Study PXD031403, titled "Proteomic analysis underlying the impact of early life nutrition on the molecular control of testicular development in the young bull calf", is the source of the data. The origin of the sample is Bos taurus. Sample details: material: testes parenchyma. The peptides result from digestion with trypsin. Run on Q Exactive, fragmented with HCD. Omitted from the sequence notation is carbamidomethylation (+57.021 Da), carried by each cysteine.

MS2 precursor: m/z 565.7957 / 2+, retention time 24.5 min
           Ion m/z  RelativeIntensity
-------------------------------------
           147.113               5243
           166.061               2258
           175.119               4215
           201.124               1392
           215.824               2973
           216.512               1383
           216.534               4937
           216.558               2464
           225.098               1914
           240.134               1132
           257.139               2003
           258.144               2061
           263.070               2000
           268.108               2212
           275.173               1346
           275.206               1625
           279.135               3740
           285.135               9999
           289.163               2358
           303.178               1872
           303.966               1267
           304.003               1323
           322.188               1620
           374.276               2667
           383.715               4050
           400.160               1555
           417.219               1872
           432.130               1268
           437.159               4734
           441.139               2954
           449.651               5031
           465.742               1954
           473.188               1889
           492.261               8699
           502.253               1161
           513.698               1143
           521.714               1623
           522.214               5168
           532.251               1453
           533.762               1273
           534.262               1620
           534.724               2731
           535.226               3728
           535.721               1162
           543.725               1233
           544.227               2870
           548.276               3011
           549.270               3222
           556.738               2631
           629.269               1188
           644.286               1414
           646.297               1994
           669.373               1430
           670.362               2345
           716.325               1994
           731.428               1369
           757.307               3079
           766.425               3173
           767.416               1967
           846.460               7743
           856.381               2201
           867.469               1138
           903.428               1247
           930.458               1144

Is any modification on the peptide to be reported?
None.

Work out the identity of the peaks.
147.113: y1 +K, 275.206: y2 +K, 374.276: y3 +V, 731.428: y6 +IED, 846.460: y7 +D, 492.261: y8++ +H, 285.135: b2 +FH, 400.160: b3 +D, 757.307: b6 +IED, 856.381: b7 +V, 257.139: a2, 473.188: int DIED

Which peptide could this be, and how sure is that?
- FHDIEDVKK (prob. 0.99)

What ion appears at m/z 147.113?
m/z: 147.113 | Ion: y1 | Description: the last residue (K), charge 1+